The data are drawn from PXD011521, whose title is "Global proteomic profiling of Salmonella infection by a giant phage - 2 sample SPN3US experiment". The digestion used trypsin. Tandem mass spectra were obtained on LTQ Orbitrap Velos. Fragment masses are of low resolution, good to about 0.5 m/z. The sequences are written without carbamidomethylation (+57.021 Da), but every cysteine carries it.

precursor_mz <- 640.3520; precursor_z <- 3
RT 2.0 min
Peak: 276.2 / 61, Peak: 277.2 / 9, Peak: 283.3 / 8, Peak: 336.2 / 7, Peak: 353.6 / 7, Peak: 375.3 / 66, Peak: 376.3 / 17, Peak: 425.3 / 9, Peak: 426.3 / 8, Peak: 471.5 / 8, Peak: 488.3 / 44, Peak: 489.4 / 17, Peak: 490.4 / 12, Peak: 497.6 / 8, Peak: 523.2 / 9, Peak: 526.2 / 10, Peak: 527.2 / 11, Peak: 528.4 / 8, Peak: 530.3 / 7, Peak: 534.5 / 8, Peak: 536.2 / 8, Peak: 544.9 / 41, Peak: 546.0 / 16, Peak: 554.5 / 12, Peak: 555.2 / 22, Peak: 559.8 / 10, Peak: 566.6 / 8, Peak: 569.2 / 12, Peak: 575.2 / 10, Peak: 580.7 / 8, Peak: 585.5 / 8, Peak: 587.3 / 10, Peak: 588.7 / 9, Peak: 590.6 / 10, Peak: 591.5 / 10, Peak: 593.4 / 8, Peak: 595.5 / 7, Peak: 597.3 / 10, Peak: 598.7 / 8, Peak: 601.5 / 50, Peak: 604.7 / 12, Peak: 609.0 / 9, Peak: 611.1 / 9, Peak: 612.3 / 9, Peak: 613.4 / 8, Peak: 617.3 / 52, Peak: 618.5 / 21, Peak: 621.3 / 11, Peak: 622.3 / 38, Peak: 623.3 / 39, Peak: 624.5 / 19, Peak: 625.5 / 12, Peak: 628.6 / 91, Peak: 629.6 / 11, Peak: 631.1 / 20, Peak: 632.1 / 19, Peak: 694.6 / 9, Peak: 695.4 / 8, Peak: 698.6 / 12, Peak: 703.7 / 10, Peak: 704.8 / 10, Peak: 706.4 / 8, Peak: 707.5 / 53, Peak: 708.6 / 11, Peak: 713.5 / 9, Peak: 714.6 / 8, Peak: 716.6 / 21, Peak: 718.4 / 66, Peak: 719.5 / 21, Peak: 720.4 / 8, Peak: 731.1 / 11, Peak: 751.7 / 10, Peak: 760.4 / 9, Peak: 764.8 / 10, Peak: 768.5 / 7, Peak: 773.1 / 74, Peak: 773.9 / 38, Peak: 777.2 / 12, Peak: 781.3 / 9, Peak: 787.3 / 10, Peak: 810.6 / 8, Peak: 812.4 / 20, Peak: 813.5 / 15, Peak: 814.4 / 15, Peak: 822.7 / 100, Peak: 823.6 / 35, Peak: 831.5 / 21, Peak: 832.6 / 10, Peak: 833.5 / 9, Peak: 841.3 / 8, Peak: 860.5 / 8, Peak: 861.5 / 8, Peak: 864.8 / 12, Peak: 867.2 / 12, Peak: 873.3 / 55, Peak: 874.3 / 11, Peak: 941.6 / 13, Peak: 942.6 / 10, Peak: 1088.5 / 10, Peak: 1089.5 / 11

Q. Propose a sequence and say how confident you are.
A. QVLTAEAVEFLTELVTR
Confidence in the match: very high

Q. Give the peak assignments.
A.
* 276.2 = y2
* 375.3 = y3
* 488.3 = y4
* 617.3 = y5
* 718.4 = y6
* 831.5 = y7
* 554.5 = y9 2+
* 713.5 = b7
* 812.4 = b8
* 941.6 = b9
* 544.9 = b10 2+
* 601.5 = b11 2+
* 716.6 = b13 2+
* 773.1 = b14 2+
* 822.7 = b15 2+
* 873.3 = b16 2+
* 707.5 = b13-H2O 2+
* 376.3 = y3 isotope
* 489.4 = y4 isotope
* 618.5 = y5 isotope
* 719.5 = y6 isotope
* 832.6 = y7 isotope

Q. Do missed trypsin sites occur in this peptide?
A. There are none.

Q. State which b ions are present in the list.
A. b7, b8, b9, b10, b11, b13, b14, b15 and b16.

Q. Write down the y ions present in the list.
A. y2, y3, y4, y5, y6, y7 and y9.

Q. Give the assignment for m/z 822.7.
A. It is b15 2+ at m/z 822.7: the first 15 residues (QVLTAEAVEFLTELV), charge 2+.